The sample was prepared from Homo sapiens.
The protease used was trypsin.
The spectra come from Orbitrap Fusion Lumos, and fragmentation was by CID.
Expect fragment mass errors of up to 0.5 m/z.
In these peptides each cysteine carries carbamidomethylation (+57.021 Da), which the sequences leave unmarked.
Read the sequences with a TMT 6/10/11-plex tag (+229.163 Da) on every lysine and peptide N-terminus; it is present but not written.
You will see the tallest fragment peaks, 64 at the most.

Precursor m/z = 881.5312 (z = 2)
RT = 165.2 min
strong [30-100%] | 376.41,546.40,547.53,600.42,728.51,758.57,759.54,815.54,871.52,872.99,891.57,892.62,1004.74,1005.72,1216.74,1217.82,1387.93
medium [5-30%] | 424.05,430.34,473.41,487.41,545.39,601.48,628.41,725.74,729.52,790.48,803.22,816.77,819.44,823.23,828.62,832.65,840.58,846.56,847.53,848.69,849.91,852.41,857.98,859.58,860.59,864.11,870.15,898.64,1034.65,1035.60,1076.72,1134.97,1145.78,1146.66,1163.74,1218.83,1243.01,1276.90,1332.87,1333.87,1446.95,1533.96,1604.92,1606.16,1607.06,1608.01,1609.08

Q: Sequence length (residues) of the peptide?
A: Number of residues: 12.

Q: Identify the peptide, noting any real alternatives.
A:
* SLGLQYLPDAVK (99%)

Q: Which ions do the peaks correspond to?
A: y5 at 758.57, y3 at 546.40, b7 at 1004.74, y1 at 376.41, b5 at 728.51, precursor-H2O++ at 872.99, b6 at 891.57, b4 at 600.42, b9 at 1216.74, y6 at 871.52, y7 at 1034.65, b3 at 487.41, b4 13C at 601.48, b2 at 430.34, y10 at 1332.87